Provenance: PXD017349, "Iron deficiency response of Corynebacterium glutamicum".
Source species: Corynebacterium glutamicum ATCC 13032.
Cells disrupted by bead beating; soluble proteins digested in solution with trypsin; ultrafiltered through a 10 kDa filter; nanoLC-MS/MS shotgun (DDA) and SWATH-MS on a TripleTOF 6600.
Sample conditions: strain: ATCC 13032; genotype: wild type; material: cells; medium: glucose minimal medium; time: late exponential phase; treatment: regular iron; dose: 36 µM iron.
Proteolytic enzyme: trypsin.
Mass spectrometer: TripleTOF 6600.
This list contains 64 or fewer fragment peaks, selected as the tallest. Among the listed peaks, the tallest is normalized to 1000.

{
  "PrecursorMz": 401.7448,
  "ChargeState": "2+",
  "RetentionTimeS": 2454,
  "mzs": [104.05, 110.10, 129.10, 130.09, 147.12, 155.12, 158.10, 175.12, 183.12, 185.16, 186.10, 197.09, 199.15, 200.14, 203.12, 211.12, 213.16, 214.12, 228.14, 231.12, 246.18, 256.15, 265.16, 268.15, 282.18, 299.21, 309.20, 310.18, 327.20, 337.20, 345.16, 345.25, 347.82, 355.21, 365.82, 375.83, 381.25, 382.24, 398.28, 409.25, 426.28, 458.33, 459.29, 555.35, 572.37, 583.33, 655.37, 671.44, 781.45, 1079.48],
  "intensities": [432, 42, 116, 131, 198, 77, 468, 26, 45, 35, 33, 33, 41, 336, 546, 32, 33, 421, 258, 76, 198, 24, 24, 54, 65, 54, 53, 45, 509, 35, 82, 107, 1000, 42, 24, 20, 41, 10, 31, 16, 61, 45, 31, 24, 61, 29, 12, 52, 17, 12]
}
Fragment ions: 246.18 y2 | 345.25 y3 | 458.33 y4 | 572.37 y5 | 671.44 y6 | 231.12 b2 | 345.16 b3 | 129.10 y1-H2O | 555.35 y5-NH3 | 203.12 a2 | 327.20 internal VNL | 104.05 immonium M
Best hit: MVNLVVK
Match confidence: high, 99%
Mods: none; Elemental formula: C36H67N9O9S; Precursor mass error: -4.0 ppm; Share of listed intensity explained: 37%; Bond coverage: 5 of 6; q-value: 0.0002; From protein: Leucine--tRNA ligase (leuS, Q8NLC4); Location: 946-952; Species: Corynebacterium glutamicum